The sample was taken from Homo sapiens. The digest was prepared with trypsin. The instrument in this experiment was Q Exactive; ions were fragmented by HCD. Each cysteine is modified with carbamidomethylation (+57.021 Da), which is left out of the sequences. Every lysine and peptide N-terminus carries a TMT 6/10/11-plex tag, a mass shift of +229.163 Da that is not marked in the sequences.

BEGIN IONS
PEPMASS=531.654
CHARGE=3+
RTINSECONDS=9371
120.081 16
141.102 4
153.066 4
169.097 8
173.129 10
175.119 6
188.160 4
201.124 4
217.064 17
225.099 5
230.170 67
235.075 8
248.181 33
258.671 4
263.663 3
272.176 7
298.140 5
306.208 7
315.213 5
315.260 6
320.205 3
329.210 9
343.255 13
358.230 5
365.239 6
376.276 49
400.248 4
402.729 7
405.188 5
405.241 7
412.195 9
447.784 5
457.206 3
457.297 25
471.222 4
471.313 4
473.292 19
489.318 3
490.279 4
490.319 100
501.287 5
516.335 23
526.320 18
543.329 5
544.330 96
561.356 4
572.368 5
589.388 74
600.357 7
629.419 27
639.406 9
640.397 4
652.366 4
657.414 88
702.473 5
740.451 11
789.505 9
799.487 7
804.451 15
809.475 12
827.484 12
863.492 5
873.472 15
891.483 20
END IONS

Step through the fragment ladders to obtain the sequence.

The precursor, m/z 531.654 with charge state 3+, has neutral mass 1591.940 Da.

y ions in order from the C-terminus, measured from water plus a proton (19.018):
y1 376.276: +357.258 = K(+229.16)
y2 490.319: +114.043 = N
y3 589.388: +99.069 = V
y4 702.473: +113.085 = L/I
y5 789.505: +87.032 = S
Remainder from the last y ion to MH+: 803.44 = residues left unassigned

Reading the b ions from the N-terminus, with a proton (1.007) as the start:
b1 343.255: +342.248 = L/I with the terminal +229.16
b2 457.297: +114.042 = N
b3 544.330: +87.033 = S
b4 657.414: +113.084 = L/I
b5 804.451: +147.037 = M(+15.99)
b6 891.483: +87.032 = S

The spectrum matches LNSLM(ox)SLVNK, whose calculated mass is 1591.937 Da. The masses do not tell L from I, so that choice is not read from the ladders.

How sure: 99%
Marked peaks: int(SL-CO) 173.129, int(SL) 201.124, int(M(ox)S-H2O) 217.064, intact tag 230.170, int(M(ox)S) 235.075, a1+ 315.260, b1+ 343.255, y1+ 376.276, b2+ 457.297, y2-NH3+ 473.292, y2+ 490.319, a3+ 516.335, b3-H2O+ 526.320, b3+ 544.330, y3+ 589.388, a4+ 629.419, b4-H2O+ 639.406, b4+ 657.414, y4+ 702.473, b5-CH4SO+ 740.451, y5+ 789.505, b5+ 804.451, b6-CH4SO+ 827.484, a6+ 863.492, b6-H2O+ 873.472, b6+ 891.483